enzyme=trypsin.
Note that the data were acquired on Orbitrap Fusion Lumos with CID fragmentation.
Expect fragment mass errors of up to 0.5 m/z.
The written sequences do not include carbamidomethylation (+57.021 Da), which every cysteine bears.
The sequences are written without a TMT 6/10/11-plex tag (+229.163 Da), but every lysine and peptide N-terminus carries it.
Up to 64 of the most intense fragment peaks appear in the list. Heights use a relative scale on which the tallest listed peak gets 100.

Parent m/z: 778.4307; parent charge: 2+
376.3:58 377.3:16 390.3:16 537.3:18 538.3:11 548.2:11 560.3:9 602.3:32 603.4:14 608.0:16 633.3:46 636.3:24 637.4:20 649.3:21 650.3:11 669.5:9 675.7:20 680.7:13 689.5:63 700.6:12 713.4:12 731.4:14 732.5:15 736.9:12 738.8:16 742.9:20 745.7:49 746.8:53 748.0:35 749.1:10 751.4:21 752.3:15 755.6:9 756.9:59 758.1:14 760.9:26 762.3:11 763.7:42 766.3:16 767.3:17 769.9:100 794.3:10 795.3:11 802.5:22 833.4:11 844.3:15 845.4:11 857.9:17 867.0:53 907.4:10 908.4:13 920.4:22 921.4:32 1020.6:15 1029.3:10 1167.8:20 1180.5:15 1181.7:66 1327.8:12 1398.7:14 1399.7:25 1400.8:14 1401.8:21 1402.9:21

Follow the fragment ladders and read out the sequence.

The neutral mass calculated from the precursor m/z 778.4307 and charge 2+ is 1554.847 Da.

y series, read from the C-terminus, beginning at water plus a proton (19.018):
y1 376.3: +357.3 = K(+229.16)
y3 548.2: +171.9 = maybe A + T, or D + G; order not shown
y4 649.3: +101.1 = T
y5 762.3: +113.0 = L/I
y7 920.4: +158.1 = maybe A + S, or G + T; order not shown
From the last y ion up to MH+: 635.5 = unidentified residues

In the b series, reading runs from the N-terminus and begins at a proton (1.007):
b1 390.3: +389.3 = C(+57.02) with the terminal +229.16
b2 537.3: +147.0 = F
b3 636.3: +99.0 = V
b5 794.3: +158.0 = maybe A + S, or G + T; order not shown
b6 907.4: +113.1 = L/I
b ion 1180.5: +273.1 = maybe C(+57.02) + L/I, or S + W; order not shown
From the end of the b ladder to the whole peptide (MH+, less water): 357.3 = K(+229.16)

Sequence with mass gaps: CFV<gap 158.0>LT<gap 171.9>K. Mass does not tell L from I, so L stands for either.

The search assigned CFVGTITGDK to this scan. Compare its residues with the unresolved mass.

158.0: GT, 158.069 by calculation
171.9: GD, 172.048 by calculation
Calculated mass 1554.848 Da; observed 1554.847 Da.

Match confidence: high
Peak identities: {"y1": 376.3, "y1 iso1": 377.3, "b1": 390.3, "b2": 537.3, "y3": 548.2, "b3": 636.3, "y4": 649.3, "y4 iso1": 650.3, "y5": 762.3, "b5": 794.3, "b6": 907.4, "y7": 920.4, "b9": 1180.5}